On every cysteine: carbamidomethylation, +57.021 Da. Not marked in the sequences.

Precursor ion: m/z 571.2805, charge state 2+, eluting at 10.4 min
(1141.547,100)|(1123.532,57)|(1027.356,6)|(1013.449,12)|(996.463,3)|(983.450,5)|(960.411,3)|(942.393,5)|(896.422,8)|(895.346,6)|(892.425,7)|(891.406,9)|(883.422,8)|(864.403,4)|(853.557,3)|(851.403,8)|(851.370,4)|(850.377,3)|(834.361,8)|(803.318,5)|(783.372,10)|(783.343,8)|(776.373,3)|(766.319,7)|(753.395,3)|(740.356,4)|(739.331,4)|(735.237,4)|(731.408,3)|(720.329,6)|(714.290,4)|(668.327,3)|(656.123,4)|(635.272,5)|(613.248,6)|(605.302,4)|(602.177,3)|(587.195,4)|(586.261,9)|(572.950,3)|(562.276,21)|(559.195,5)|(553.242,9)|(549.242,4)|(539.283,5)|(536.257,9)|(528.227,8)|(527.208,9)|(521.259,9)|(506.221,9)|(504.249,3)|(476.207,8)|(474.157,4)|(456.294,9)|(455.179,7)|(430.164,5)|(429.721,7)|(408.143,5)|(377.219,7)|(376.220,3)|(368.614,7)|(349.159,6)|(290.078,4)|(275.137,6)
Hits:
  KMVDEYQTK (90%)
Theoretical neutral mass: 1140.5485 Da
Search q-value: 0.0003
Observed mass: 1140.546 Da
Identified fragments:
376.220: y3
539.283: y4
562.276: prec-H2O²⁺
586.261: b5-NH3
668.327: y5
766.319: y6-NH3
783.343: y6
864.403: y7-H2O
1013.449: y8

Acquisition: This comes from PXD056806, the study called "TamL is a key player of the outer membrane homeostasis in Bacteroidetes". The analysed material came from Flavobacterium johnsoniae. Conditions of this sample: medium: CYE medium. The protein sample was treated with trypsin for digestion. Tandem mass spectra were obtained on timsTOF Pro.